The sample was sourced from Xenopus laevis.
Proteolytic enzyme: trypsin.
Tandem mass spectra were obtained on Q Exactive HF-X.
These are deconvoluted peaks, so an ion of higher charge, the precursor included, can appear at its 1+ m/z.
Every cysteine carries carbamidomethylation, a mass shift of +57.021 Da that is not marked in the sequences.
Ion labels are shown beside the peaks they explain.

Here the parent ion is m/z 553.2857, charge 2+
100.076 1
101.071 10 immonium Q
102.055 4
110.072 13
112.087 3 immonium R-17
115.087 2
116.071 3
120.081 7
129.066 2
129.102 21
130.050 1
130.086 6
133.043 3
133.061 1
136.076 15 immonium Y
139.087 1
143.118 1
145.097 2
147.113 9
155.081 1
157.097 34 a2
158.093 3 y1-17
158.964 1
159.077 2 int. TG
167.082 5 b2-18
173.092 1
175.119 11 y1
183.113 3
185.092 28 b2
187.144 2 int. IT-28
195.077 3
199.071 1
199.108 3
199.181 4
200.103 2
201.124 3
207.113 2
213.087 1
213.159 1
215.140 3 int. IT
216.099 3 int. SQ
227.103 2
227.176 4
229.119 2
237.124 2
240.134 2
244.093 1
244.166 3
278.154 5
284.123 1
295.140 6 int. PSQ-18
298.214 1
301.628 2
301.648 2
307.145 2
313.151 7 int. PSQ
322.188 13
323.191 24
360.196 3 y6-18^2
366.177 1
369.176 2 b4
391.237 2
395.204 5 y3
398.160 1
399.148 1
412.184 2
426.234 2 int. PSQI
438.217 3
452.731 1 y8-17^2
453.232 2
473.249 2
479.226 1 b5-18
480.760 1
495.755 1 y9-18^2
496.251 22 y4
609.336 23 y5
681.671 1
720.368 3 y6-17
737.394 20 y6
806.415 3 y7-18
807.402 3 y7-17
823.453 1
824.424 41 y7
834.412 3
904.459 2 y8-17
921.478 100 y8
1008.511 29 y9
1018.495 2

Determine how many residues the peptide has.
Number of residues: 10.

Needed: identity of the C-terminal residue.
Arginine, R.

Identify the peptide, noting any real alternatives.
PSPSQITGYR
How sure: secure